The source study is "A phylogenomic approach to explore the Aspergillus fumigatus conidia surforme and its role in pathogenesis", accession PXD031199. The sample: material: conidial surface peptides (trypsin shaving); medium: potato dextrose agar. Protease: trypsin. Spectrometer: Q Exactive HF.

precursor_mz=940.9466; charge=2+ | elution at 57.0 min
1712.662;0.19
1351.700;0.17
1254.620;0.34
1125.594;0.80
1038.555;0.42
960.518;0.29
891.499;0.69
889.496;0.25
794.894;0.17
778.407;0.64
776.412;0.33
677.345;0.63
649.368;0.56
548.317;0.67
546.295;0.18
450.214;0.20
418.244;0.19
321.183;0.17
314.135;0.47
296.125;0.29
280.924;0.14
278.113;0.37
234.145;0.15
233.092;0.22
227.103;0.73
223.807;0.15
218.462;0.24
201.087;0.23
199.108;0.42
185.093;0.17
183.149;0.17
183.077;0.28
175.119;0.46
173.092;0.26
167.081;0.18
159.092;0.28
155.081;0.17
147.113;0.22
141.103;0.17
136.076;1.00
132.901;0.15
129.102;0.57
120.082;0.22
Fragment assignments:
y(1)-18 129.102
Y immonium 136.076
y(1) 147.113
W immonium 159.092
y(2) 234.145
b(2) 278.113
y(3) 321.183
y(4) 450.214
y(7) 677.345
y(8) 776.412
y(9) 889.496
y(10) 960.518
Peptide call: YNEAEQWALVGGLESSK
Confidence: 0.90
Alternative assignments: none
Molecular formula: C83H125N21O29 | Share of listed intensity explained: 31% | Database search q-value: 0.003 | Observed mass: 1879.879 Da